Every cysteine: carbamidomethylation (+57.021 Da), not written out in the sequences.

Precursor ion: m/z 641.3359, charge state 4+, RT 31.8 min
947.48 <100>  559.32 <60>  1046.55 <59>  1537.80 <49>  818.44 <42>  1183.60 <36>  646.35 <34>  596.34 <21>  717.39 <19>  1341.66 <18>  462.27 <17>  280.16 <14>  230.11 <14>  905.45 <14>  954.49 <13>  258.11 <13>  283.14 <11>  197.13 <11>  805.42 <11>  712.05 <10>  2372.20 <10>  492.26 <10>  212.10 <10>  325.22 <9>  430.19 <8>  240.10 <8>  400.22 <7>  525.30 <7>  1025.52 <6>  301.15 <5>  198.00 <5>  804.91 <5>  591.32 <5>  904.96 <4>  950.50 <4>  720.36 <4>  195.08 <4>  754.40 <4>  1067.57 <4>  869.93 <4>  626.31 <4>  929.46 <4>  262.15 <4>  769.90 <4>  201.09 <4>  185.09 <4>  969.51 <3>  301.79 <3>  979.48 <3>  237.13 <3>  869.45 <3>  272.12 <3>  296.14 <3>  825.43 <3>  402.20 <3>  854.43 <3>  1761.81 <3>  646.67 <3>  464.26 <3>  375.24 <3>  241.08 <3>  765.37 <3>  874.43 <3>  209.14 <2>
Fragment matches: 185.09 int SP, 197.13 int PV, 201.09 int AE, 209.14 int HV-CO, 212.10 int TQ-H2O, 230.11 int TQ, 237.13 int HV, 240.10 int QE-H2O, 258.11 int QE, 262.15 y_2, 272.12 int AEA, 280.16 y_5^2, 283.14 b_3-H2O, 296.14 int SAH, 301.15 b_3, 325.22 int PVK, 375.24 y_3, 400.22 int KAEA, 402.20 a_4, 430.19 b_4, 462.27 y_4, 492.26 int PVSAH, 525.30 int PVKAE, 559.32 y_5, 591.32 int PVSAHV, 596.34 int PVKAEA, 626.31 b_6, 646.35 y_6, 717.39 y_7, 754.40 b_7, 804.91 y_16^2, 818.44 y_8, 825.43 b_8, 869.45 y_17^2, 904.96 y_18^2, 929.46 y_9-H2O, 947.48 y_9, 954.49 b_9, 1025.52 b_10, 1046.55 y_10, 1183.60 y_11, 1341.66 y_13, 1537.80 y_15, 2372.20 y_23-H2O
Sequences that fit:
1. ATQEPVKAEAPVSAHVETASPSISR - very strong, 99%
Modified residues: none
Chemical formula: C109H180N32O39
Calculated mass: 2561.3085 Da
Mass error: +2.3 ppm
Explained intensity: 88%
Backbone bonds with an ion: 18 of 24
From protein: Actin cytoskeleton-regulatory complex protein PAN1 (SMACR_05347, A0A8S8ZSI4)
Position in protein: 928-952
Organism: Sordaria macrospora
Stretches of unproven order: A1-Q3, P5-V6, P11-V12, S13-A14, S24-R25

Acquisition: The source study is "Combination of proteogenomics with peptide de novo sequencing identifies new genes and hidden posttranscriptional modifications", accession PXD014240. This sample is of Sordaria macrospora origin. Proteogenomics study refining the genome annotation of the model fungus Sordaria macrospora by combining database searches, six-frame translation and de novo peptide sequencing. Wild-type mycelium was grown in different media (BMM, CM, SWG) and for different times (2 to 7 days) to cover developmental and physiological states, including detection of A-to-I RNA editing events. Recorded for this sample: strain: R19027 (wild type); genotype: wild type; genome: PRJNA391581; material: mycelium; time: 7 days; medium: BMM liquid medium; method: trypsin digestion, pH 8. Proteolysis: trypsin.